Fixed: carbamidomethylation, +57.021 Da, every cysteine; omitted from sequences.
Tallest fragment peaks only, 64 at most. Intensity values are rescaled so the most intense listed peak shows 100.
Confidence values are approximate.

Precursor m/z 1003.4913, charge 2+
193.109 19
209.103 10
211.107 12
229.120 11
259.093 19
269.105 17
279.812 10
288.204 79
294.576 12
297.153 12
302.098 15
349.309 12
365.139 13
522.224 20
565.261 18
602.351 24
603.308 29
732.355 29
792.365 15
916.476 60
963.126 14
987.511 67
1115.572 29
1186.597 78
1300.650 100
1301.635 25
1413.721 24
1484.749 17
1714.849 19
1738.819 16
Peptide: KYDDALNAQAALEAEVER
Posterior probability: 0.99
Other possibilities: none close
Modified residues: none; Elemental formula: C85H136N24O32; Calculated monoisotopic mass: 2004.9752 Da; Error: -3.6 ppm; Matched intensity: 62%; Neutral mass: 2004.968 Da
Assignments:
EV-H2O internal 211.107
EV internal 229.120
DDA internal 302.098
b4 522.224
y5 603.308
y6 732.355
y8 916.476
y9 987.511
y10 1115.572
y11 1186.597
y12 1300.650
y13 1413.721
y14 1484.749
y16 1714.849

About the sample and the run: Source organism: Leishmania mexicana MHOM/GT/2001/U1103. Conditions of this sample: strain: MHOM/GT/2001/U1103 Cas9 T7; material: flagellar skeletons (axonemes) of promastigotes; genotype: parental (Cas9 T7); extract: detergent- and salt-insoluble flagellar skeleton fraction. Protease used: trypsin. The instrument was Q Exactive, and the fragmentation method was HCD.